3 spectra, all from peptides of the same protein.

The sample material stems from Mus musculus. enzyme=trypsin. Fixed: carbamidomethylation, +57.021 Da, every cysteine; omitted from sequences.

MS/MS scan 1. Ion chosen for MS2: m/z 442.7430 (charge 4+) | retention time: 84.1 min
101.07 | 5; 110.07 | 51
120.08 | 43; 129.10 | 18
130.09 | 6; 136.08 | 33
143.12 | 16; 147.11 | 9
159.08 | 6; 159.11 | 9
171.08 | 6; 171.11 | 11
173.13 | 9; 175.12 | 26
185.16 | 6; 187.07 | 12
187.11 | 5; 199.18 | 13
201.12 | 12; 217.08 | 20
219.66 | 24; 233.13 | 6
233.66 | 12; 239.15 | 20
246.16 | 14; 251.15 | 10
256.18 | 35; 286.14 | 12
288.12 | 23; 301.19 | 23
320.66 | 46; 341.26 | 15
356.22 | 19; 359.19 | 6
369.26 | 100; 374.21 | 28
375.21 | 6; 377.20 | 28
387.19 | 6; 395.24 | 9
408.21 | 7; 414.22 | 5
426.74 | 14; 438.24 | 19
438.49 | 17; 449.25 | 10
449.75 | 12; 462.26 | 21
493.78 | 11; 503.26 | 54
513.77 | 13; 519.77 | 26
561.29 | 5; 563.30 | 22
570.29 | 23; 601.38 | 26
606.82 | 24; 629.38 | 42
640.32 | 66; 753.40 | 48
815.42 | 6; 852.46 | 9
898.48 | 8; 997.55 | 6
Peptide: VRLPYTDAVLHEAQR
Certainty: very high, 99%
What each peak is:
- imm. Q, 101.07
- imm. H, 110.07
- b2-NH3 2+, 120.08
- imm. Y, 136.08
- int. AV-CO, 143.12
- int. DA-CO, 159.08
- int. AV, 171.11
- y1, 175.12
- int. DA, 187.07
- int. TD, 217.08
- b4 2+, 233.66
- b2-NH3, 239.15
- int. LH, 251.15
- b2, 256.18
- int. DAV, 286.14
- int. TDA, 288.12
- y5 2+, 320.66
- a3, 341.26
- b3, 369.26
- y3, 374.21
- y6 2+, 377.20
- int. TDAV, 387.19
- b7-H2O 2+, 414.22
- y7 2+, 426.74
- p-H2O 4+, 438.24
- p-H2O 4+ isotope, 438.49
- y8 2+, 462.26
- y4, 503.26
- y9 2+, 519.77
- y10-H2O 2+, 561.29
- y10 2+, 570.29
- a5, 601.38
- b5, 629.38
- y5, 640.32
- y6, 753.40
- y7, 852.46
- b8-H2O, 898.48
- b9-H2O, 997.55

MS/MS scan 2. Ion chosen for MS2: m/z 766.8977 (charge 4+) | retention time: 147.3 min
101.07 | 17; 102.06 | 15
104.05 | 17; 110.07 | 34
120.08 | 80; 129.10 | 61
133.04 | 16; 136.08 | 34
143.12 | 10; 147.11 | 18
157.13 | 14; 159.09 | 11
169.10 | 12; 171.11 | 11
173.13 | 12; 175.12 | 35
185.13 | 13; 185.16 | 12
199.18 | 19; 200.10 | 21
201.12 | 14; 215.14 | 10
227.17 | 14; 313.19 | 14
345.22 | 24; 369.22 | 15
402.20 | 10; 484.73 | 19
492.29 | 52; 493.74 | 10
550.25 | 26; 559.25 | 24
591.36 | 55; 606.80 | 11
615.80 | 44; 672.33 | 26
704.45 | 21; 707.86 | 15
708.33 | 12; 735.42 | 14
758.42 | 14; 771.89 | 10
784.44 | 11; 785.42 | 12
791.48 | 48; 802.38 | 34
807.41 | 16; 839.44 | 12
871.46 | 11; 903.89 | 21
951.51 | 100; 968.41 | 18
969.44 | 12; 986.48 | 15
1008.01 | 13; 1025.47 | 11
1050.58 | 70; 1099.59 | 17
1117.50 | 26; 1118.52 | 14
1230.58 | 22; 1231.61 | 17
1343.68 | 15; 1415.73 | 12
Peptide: TEGRPFNPSMLLAQATSNVVCSLVFGIR
Certainty: very high, 99%
What each peak is:
- imm. Q, 101.07
- imm. E, 102.06
- imm. M, 104.05
- imm. F, 120.08
- imm. C(cam), 133.04
- int. GI-CO, 143.12
- int. LA-CO, 157.13
- int. GI, 171.11
- int. SL-CO, 173.13
- y1, 175.12
- int. LA, 185.13
- int. LL-CO, 199.18
- int. AQ, 200.10
- int. SL, 201.12
- int. LL, 227.17
- int. LAQ, 313.19
- y3, 345.22
- int. TSNV, 402.20
- b9-H2O 2+, 484.73
- y4, 492.29
- b9 2+, 493.74
- b10-H2O 2+, 550.25
- b10 2+, 559.25
- y5, 591.36
- b11-H2O 2+, 606.80
- b11 2+, 615.80
- b12 2+, 672.33
- y6, 704.45
- b13 2+, 707.86
- b14 2+, 771.89
- y7, 791.48
- b7, 802.38
- b15 2+, 807.41
- y8, 951.51
- b9-NH3, 969.44
- b9, 986.48
- b19 2+, 1008.01
- y9, 1050.58
- b10, 1117.50
- b11, 1230.58
- b12, 1343.68

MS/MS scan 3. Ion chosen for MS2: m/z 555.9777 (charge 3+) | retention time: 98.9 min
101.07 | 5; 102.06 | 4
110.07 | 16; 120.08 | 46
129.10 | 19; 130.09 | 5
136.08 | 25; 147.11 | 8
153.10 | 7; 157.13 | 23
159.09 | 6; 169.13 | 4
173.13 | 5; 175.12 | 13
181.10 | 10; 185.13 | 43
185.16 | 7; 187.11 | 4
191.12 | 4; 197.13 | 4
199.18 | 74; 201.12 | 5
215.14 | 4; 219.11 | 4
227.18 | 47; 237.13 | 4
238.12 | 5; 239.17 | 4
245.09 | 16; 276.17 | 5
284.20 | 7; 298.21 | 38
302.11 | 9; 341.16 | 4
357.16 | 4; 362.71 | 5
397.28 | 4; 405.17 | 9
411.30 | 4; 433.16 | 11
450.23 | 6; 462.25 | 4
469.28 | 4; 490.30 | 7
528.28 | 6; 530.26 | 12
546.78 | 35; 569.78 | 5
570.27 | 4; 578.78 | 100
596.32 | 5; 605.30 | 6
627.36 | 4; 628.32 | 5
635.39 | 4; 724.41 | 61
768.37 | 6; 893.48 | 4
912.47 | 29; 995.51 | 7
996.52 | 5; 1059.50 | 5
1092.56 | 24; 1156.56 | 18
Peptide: LLALVPM(+15.99)GMPHTITR
Certainty: very high, 98%
What each peak is:
- imm. H, 110.07
- int. LA-CO, 157.13
- int. VP-CO, 169.13
- y1, 175.12
- int. LA, 185.13
- int. VP, 197.13
- a2, 199.18
- int. TI, 215.14
- b2, 227.18
- int. PM(+15.99), 245.09
- y2, 276.17
- int. ALV, 284.20
- b3, 298.21
- y6 2+, 362.71
- int. LALV, 397.28
- b4, 411.30
- int. PM(+15.99)GM, 433.16
- y4, 490.30
- y9 2+, 530.26
- y10-CH4SO 2+, 546.78
- y10-H2O 2+, 569.78
- y10-NH3 2+, 570.27
- y10 2+, 578.78
- y11-CH4SO 2+, 596.32
- y5, 627.36
- y11 2+, 628.32
- y6, 724.41
- y8, 912.47
- y9-CH4SO, 995.51
- y9, 1059.50
- y10-CH4SO, 1092.56
- y10, 1156.56

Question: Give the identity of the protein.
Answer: Cytochrome P450 2S1 (Cyp2s1, Q9DBX6).

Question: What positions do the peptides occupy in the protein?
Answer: TEGRPFNPSMLLAQATSNVVCSLVFGIR (164-191), VRLPYTDAVLHEAQR (349-363), LLALVPMGMPHTITR (364-378).

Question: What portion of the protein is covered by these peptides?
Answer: Residues covered: 58; residues in the protein: 501; coverage: 12%.